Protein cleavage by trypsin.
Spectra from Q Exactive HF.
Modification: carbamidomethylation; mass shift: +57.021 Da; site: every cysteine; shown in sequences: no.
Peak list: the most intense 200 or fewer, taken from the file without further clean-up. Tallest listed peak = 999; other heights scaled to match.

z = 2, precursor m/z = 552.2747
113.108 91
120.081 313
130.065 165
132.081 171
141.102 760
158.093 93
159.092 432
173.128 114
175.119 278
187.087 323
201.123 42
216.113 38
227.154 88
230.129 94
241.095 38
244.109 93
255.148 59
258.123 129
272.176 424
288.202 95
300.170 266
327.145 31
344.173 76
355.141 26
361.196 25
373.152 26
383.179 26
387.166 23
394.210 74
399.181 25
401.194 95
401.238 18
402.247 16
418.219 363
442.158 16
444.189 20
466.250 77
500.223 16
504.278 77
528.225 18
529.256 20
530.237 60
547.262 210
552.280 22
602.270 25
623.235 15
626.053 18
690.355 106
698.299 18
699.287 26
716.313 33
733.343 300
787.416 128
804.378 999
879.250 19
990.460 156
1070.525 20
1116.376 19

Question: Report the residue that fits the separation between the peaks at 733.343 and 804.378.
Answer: The distance between the peaks is 71.035, which fits the residue mass of alanine (A), 71.037.

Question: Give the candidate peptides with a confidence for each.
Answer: LWAWEGWR [0.99]

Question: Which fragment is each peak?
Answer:
ion	m/z
y6+	804.378
imm(W)	159.092
a2+	272.176
y3+	418.219
y5+	733.343
y1+	175.119
b2+	300.170
y4+	547.262
y7+	990.460
WA internal	258.123
y3-NH3+	401.194
WA-CO internal	230.129
GW internal	244.109
y1-NH3+	158.093
y2-NH3+	344.173
y4-NH3+	530.237
GW-CO internal	216.113
y5-NH3+	716.313
WEG-H2O internal	355.141
WEG internal	373.152
y2+	361.196
AWE internal	387.166
AWEG internal	444.189
y4-H2O+	529.256